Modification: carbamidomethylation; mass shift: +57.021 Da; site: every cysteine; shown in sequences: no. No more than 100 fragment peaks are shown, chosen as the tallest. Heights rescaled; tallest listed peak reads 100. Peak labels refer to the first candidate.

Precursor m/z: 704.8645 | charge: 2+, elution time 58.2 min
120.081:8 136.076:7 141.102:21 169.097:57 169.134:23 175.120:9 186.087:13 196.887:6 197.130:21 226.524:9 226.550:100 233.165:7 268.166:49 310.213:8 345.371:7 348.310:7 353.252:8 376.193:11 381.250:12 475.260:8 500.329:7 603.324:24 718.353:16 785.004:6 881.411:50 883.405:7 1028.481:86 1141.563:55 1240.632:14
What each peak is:
| m/z | ion |
|---|---|
| 175.120 | y1 +R |
| 376.193 | y4 +GSG |
| 475.260 | y5 +V |
| 603.324 | y6 +Q |
| 718.353 | y7 +D |
| 881.411 | y8 +Y |
| 1028.481 | y9 +F |
| 1141.563 | y10 +I |
| 1240.632 | y11 +V |
| 169.097 | b2 +AP |
| 268.166 | b3 +V |
| 381.250 | b4 +I |
| 141.102 | a2 |
| 353.252 | a4 |
| 169.134 | PV-CO internal |
| 197.130 | PV internal |
| 310.213 | PVI internal |
| 120.081 | imm. F |
| 136.076 | imm. Y |
Putative peptide: APVIFYDQVGSGR
How sure: 0.99
Elemental formula: C64H97N17O19
Calculated mass: 1407.7147 Da
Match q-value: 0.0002
Source protein: AB hydrolase-1 domain-containing protein (FOMPIDRAFT_1032930, S8DPU8)
Location: 63-75
Residues whose order the peaks leave open: A1-P2, G10-G12

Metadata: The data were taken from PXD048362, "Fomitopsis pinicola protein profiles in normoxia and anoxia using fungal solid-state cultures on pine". The sample under study is from Fomitopsis pinicola. The enzyme used for digestion was trypsin. Note that the instrument was Orbitrap Exploris 480.